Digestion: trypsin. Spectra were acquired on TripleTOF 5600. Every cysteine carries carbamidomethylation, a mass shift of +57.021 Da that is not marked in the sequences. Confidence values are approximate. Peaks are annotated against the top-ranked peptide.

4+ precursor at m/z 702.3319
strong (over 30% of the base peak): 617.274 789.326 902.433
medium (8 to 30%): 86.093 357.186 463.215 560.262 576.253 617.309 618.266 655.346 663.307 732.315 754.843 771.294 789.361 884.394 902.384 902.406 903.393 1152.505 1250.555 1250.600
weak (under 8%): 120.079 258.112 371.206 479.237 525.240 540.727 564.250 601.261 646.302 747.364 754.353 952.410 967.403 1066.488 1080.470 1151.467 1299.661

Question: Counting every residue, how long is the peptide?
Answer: 25 amino acid residues.

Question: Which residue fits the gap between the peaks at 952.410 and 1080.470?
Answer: The spacing comes out at 128.060. That corresponds to glutamine (Q), residue mass 128.059.

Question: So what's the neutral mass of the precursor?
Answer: 2805.298 Da, from (m/z − 1.00728) × 4.

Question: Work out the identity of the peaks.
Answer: 463.215 = y(3) +QCR; 560.262 = y(4) +P; 617.274 = y(5) +G; 732.315 = y(6) +D; 789.326 = y(7) +G; 902.406 = y(8) +I; 1299.661 = y(12); 564.250 = b(5); 952.410 = b(8) +VCE; 1080.470 = b(9) +Q; 540.727 = b(9)++; 576.253 = b(10)++ +A; 1250.555 = b(11) +V; 754.353 = b(13)++ +WA; 884.394 = y(8)-H2O; 646.302 = b(6)-NH3; 258.112 = internal-EQ; 479.237 = internal-HQNV

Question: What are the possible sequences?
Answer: SPHQNVCEQAVWALGNIIGDGPQCR
Confidence: 0.99